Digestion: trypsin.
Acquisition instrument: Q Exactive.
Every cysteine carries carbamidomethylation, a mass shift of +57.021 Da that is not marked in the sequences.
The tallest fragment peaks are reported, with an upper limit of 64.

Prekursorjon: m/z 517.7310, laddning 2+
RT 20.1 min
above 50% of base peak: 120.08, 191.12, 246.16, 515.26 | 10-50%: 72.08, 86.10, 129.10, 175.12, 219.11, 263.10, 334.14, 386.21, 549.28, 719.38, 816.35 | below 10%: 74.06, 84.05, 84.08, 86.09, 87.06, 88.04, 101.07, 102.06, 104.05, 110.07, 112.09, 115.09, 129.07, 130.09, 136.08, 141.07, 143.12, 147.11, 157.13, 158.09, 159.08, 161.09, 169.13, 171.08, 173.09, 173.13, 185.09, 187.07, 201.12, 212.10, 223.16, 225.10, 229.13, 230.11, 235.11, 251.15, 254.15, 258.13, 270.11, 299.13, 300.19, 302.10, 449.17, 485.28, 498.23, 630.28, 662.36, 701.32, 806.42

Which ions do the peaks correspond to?
y1: 175.12
y2: 246.16
y5: 515.26
y5 2+: 258.13
y6: 630.28
y7: 701.32
y8: 816.35
b2: 219.11
b3: 334.14
y1-NH3: 158.09
y2-NH3: 229.13
y5-NH3: 498.23
a2: 191.12
internal-DA-CO: 159.08
internal-DA: 187.07
internal-FD-CO: 235.11
internal-FD: 263.10
internal-DPG: 270.11
internal-DAD: 302.10
internal-FDAD: 449.17
immonium D: 88.04
immonium R-NH3: 112.09
immonium F: 120.08

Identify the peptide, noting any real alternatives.
AFDADPGDAR, confident
Probable second peptide in the scan: GATSGIYPNR [z=2] - b2 129.07, b3 230.11, y3 386.21, y4 549.28, y5 662.36, y6 719.38, y7 806.42